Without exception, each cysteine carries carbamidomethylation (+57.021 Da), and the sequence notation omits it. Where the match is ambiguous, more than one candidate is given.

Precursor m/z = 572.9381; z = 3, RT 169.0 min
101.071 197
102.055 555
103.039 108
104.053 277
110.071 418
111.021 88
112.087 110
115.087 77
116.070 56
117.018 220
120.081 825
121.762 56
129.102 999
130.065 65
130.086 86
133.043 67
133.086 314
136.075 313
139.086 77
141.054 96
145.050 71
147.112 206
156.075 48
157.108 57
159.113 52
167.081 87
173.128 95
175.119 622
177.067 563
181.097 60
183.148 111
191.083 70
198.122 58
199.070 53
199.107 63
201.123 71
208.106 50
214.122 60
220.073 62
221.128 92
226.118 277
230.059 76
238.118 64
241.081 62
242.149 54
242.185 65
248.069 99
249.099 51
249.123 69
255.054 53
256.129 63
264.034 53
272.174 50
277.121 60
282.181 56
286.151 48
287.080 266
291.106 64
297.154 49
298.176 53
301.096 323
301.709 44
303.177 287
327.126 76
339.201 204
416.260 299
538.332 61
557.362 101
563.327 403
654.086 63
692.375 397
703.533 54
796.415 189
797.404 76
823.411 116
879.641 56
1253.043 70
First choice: KLVS(ph)QEEMEFIQR
Reliability: almost certain, 99%
Alternative assignments: nothing close
Formula: C71H118N19O26PS
Monoisotopic mass: 1715.7954 Da
Bond coverage: 7 of 12
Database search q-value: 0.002
Protein's organism: Homo sapiens
Residues the ladder does not order: K1-L2, V3-E7
Assigned peaks: 120.08 -> F immonium, 175.12 -> y1, 102.06 -> E immonium, 563.33 -> y4, 692.38 -> y5, 416.26 -> y3, 303.18 -> y2, 104.05 -> M immonium, 101.07 -> Q immonium, 796.42 -> b7-H3PO4, 823.41 -> y6, 112.09 -> R-NH3 immonium, 242.19 -> b2, 538.33 -> b5-H3PO4, 157.11 -> y1-H2O, 286.15 -> y2-NH3

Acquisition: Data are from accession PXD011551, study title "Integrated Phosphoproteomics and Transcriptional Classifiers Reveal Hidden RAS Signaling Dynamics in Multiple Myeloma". Species sampled: Homo sapiens. Recorded for this sample: health: multiple myeloma; strain: AMO-1; extract: phosphopeptide enrichment (Fe3+-IMAC). Enzymatic digestion was performed using trypsin. Mass spectrometer: Q Exactive Plus. Fragmentation method: HCD.